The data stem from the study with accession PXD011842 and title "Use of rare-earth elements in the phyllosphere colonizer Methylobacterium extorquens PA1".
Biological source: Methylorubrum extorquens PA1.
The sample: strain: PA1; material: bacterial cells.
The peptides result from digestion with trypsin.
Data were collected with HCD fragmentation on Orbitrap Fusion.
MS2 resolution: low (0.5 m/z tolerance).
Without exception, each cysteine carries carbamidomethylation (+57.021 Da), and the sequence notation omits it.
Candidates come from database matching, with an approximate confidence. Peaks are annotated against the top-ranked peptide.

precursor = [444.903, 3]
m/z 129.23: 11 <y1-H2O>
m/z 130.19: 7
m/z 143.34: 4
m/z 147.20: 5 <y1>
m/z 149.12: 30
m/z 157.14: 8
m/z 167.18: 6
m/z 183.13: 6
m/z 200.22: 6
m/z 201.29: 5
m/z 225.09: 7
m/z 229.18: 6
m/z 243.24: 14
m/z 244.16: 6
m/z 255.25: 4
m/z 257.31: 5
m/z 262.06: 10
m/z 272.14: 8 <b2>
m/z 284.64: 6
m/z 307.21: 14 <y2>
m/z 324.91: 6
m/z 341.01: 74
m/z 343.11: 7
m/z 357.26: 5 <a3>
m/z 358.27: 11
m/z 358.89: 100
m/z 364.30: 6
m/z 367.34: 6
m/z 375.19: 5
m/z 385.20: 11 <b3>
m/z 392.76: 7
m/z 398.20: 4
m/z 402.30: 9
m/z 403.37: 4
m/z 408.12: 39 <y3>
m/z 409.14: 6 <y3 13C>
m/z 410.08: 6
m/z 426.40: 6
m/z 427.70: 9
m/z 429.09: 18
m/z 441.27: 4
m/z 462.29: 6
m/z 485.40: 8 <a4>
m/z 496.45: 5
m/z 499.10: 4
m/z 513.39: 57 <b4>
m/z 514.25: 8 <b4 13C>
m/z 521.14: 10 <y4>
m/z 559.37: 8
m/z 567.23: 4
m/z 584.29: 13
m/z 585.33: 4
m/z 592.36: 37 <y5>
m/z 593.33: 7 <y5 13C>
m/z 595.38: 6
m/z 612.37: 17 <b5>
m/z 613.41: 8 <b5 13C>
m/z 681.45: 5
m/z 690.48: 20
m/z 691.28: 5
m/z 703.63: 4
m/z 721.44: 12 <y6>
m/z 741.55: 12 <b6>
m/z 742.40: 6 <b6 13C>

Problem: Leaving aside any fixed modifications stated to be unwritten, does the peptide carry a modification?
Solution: Nope.

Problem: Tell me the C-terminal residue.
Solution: Lysine, K.

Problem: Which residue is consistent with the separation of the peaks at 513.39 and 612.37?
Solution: gap=98.98; residue=valine (V); residue mass=99.07

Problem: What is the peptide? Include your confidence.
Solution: {"DRLQVEAITCK": 0.99}

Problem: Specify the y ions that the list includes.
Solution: y1, y2, y3, y4, y5 and y6.

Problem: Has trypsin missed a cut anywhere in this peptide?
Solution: After R2; 1 in total.

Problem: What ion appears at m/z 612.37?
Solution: The signal at m/z 612.37 is annotated b5: the first 5 residues (DRLQV), charge 1+.

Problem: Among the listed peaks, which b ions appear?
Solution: b2, b3, b4, b5 and b6.